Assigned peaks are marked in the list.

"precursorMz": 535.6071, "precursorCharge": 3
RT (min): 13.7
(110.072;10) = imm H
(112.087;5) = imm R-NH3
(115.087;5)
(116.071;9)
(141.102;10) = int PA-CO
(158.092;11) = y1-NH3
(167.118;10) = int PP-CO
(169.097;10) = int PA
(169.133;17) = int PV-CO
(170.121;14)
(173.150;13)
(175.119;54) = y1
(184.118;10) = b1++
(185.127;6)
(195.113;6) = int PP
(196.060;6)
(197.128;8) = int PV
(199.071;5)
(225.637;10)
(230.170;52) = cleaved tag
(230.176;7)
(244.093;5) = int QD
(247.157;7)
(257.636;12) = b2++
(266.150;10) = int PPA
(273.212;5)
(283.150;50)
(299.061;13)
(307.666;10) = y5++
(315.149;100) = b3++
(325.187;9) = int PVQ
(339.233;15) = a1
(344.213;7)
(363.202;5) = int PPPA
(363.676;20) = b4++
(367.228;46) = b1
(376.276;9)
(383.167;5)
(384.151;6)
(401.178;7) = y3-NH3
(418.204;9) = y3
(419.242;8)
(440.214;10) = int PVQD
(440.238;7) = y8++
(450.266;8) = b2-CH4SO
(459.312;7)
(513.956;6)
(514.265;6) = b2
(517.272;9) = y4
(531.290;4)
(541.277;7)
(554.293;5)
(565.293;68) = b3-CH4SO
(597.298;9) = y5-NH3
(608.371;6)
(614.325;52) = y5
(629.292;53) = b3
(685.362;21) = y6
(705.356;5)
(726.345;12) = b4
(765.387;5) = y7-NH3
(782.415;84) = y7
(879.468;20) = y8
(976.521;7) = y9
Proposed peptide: [TMT6plex]-HM[Oxidation]DPPPAPVQDR [very strong]
Modified residues: a TMT 6/10/11-plex tag on the N-terminus and oxidation on M2
Error: +0.9 ppm
Explained intensity: 78%
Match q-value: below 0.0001
Protein: Microtubule-associated protein 1B (MAP1B, P46821)
Position in protein: 2197-2208
Precursor neutral mass: 1603.799 Da

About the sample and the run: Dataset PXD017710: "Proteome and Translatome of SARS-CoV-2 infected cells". Taxonomy: Homo sapiens. Sample conditions: run type: fraction series; material: cells; fraction: 2. The proteins had been digested by trypsin. The mass spectrometer used was Q Exactive HF, with HCD as the fragmentation method.